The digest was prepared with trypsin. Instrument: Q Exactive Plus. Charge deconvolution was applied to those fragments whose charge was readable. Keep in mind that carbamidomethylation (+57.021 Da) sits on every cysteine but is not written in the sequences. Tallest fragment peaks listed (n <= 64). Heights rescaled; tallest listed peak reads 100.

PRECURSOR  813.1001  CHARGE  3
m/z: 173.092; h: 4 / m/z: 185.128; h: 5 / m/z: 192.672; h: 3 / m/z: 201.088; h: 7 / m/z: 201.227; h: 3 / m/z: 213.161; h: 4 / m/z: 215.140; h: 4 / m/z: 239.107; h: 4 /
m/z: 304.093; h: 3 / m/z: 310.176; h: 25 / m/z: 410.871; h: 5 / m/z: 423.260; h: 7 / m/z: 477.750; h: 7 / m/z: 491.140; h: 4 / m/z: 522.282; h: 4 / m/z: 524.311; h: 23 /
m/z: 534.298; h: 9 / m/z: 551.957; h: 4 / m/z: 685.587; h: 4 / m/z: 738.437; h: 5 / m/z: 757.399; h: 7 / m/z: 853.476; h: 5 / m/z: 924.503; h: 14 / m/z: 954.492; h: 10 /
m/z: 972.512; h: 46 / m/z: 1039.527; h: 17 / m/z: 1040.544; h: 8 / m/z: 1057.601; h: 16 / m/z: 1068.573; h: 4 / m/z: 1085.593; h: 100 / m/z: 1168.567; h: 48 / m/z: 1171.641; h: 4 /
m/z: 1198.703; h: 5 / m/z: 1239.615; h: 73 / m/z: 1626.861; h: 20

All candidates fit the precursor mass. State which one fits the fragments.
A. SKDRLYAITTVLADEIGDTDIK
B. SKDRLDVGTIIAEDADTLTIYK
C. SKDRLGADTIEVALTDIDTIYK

The peptide is SKDRLDVGTIIAEDADTLTIYK (B).

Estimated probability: 99%
Explained peaks: 1085.593: b10, 1239.615: y11, 1168.567: y10, 972.512: b9, 310.176: y2, 524.311: y4, 1039.527: y9, 1057.601: a10, 924.503: y8, 954.492: b9-H2O, 534.298: b10-H2O++, 757.399: b14++, 201.088: internal AE, 423.260: y3, 477.750: b9-H2O++, 853.476: y7, 738.437: y6, 185.128: internal IA, 1068.573: b10-NH3, 173.092: internal AE-CO, 215.140: internal TI